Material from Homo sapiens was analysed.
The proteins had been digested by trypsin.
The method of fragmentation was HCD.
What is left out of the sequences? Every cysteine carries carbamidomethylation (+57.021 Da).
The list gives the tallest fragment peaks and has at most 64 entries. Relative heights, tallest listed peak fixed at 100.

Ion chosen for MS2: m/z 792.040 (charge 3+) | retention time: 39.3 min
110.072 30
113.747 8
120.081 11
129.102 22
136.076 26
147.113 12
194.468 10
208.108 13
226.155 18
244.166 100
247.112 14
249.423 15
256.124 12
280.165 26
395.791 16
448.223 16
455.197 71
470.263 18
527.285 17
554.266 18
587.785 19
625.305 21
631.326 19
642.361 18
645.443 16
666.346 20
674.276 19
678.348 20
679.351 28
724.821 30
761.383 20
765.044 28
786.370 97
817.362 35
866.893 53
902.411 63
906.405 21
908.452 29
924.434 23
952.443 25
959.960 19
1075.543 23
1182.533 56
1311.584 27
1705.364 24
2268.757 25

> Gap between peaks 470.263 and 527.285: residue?
Subtraction gives 57.022, which matches the residue mass of glycine (G) (57.021).

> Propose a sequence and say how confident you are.
QPVM(ox)VAVGQHEEEYFSGPEPK
Posterior probability: 0.99

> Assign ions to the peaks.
{"y1": 147.113, "y2": 244.166, "y4": 470.263, "y5": 527.285, "y7": 761.383, "y10": 1182.533, "y11": 1311.584, "y12++": 724.821, "y14++": 817.362, "y15++": 866.893, "y16++": 902.411, "y1-H2O": 129.102, "y2-H2O": 226.155, "b2-H2O": 208.108, "b4-NH3": 455.197, "b5-NH3": 554.266, "b6-NH3": 625.305, "b11-H2O++": 587.785, "parent-NH3+++": 786.370, "internal VM(ox)": 247.112, "Imm-H": 110.072, "Imm-F": 120.081, "Imm-Y": 136.076}

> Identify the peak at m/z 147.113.
m/z: 147.113 | Ion: y1 | Description: the last residue (K), charge 1+

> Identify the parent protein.
Polyunsaturated fatty acid lipoxygenase ALOX15 (ALOX15, P16050), residues 600 to 620.

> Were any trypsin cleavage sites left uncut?
No, none.

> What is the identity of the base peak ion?
m/z 244.166 corresponds to y2, i.e. the last 2 residues (PK), charge 1+.